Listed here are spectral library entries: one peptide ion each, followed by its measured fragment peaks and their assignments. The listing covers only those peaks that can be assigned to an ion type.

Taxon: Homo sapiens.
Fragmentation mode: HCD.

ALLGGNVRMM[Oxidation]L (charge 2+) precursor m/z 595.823
peak 86.097 1.000 "Imm-L/I"
peak 104.054 0.031 "Imm-M"
peak 132.102 0.054 "y(1)"
peak 143.118 0.034 "int(LG-CO)"
peak 157.134 0.482 "a(2)"
peak 171.113 0.058 "int(LG)"
peak 185.129 0.436 "b(2)"
peak 199.181 0.060 "int(LL-CO)"
peak 215.140 0.031 "y(2)-CH4SO"
peak 227.175 0.030 "int(LL)"
peak 228.134 0.025 "int(LGG)"
peak 279.137 0.021 "y(2)"
peak 298.213 0.032 "b(3)"
peak 471.763 0.041 "y(9)-CH4SO^2"
peak 503.764 0.049 "y(9)^2"
peak 566.278 0.076 "y(4)"
peak 665.350 0.037 "y(5)"
peak 772.415 0.039 "y(7)-CH4SO"
peak 779.384 0.031 "y(6)"
peak 829.437 0.214 "y(8)-CH4SO"
peak 836.413 0.107 "y(7)"
peak 876.404 0.018 "y(8)-NH3"
peak 893.434 0.461 "y(8)"
peak 942.522 0.101 "y(9)-CH4SO"
peak 1006.518 0.179 "y(9)"
Probability correct: 85%
Other possibilities: ALLGGNVRM[Oxidation]ML, probability 10%